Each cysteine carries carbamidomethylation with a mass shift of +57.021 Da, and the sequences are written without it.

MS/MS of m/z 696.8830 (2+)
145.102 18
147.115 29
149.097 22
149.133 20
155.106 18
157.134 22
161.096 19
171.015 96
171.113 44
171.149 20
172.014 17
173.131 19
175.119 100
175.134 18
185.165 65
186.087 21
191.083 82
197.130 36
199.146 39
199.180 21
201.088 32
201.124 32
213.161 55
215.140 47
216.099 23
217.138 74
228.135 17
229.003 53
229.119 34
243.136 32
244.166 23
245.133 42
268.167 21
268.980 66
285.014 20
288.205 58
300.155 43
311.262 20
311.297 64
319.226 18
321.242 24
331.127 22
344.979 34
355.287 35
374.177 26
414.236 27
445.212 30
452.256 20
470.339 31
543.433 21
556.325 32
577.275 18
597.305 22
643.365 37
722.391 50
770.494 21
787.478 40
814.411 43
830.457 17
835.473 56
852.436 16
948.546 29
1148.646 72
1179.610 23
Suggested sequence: MIEALLTAFDLR, confident
Calculated mass: 1391.7483 Da | Intensity explained: 24% | Measured neutral mass: 1391.751 Da | Residues the ladder does not order: M1-I2, T7-D10
Fragment matches: y1 at 175.119 | a2 at 217.138 | b2 at 245.133 | y2 at 288.205 | b3 at 374.177 | b4 at 445.212 | y6 at 722.391 | y7 at 835.473 | y8 at 948.546 | y10 at 1148.646

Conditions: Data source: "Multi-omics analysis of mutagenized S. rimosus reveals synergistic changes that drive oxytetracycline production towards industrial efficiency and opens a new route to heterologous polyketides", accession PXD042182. Sample from Streptomyces rimosus subsp. rimosus. Sample conditions: material: cells. The digestion used trypsin. Acquired on Q Exactive HF. Processing: isotope clusters collapsed and converted to charge 1; other peaks left as measured.